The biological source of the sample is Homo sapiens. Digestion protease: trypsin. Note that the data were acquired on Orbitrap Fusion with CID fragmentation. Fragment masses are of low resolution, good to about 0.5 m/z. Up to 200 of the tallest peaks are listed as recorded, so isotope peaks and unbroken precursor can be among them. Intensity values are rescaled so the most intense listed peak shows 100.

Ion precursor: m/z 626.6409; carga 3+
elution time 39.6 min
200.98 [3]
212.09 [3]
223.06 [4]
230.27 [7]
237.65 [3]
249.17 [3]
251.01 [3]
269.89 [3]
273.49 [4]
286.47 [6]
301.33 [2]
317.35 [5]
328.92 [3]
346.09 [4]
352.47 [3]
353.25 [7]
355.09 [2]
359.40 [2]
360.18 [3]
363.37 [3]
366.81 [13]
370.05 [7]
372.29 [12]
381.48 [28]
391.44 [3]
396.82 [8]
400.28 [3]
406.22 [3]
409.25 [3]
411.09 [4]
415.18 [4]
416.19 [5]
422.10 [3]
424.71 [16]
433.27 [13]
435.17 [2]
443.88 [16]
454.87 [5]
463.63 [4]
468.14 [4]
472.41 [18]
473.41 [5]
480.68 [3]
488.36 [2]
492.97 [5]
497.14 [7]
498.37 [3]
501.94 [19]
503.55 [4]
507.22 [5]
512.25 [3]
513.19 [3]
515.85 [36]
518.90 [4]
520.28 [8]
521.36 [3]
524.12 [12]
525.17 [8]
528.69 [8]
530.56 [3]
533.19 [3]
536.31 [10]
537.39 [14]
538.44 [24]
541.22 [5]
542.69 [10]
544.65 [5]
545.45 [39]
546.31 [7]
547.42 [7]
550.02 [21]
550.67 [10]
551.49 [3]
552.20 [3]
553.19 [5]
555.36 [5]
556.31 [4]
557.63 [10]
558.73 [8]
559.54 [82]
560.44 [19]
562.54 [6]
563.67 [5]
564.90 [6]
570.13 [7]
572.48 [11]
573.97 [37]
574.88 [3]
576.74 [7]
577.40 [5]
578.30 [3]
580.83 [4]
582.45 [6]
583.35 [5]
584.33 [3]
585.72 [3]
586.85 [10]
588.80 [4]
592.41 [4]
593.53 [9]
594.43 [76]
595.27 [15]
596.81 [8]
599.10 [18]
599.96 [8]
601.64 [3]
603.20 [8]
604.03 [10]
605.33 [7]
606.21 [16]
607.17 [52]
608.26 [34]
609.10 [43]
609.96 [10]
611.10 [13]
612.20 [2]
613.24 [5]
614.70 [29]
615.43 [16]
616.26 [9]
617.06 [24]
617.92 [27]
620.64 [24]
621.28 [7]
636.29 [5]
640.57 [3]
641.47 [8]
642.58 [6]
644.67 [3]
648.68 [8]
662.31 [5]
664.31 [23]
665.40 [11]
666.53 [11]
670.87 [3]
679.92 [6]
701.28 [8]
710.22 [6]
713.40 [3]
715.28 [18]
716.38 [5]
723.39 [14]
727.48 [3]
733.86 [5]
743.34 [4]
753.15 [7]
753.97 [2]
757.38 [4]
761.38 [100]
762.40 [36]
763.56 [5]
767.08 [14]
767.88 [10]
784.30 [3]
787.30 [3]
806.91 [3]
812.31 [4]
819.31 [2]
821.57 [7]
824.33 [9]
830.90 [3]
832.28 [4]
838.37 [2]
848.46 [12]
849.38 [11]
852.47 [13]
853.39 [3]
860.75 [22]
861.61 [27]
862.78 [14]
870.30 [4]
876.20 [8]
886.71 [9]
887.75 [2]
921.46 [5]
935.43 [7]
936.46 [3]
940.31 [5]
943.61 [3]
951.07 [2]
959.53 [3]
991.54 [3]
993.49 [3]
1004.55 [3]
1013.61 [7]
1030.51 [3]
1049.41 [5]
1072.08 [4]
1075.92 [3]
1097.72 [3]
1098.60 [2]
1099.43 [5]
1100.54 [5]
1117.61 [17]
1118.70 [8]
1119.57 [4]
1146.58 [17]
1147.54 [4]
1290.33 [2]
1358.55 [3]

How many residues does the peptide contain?
The peptide has 18 residues.

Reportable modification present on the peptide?
Modified: yes (a TMT 6/10/11-plex tag on the N-terminus and carbamidomethylation on C4).

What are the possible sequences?
(+229.16)-RSVC(+57.02)PGGSSPGSSSGGGR - 0.99

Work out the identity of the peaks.
- y9, 761.38
- b9++, 559.54
- y7, 607.17
- y14++, 573.97
- b8++, 515.85
- y9 iso1, 762.40
- y9++, 381.48
- y8, 664.31
- b7++, 472.41
- b9, 1117.61
- y14, 1146.58
- b6++, 443.88
- y10++, 424.71
- b14++, 767.08
- b13++, 723.39
- b17++, 852.47
- b4++, 366.81
- y5, 433.27
- y10, 848.46
- b3, 572.48
- y8 iso1, 665.40
- b16++, 824.33
- b9 iso1, 1118.70
- y6, 520.28
- y11, 935.43
- y13, 1049.41
- y14 iso1, 1147.54
- b8, 1030.51
- y11 iso1, 936.46
- y6 iso1, 521.36

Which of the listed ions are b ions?
b3, b4, b6, b7, b8, b9, b13, b14, b16 and b17.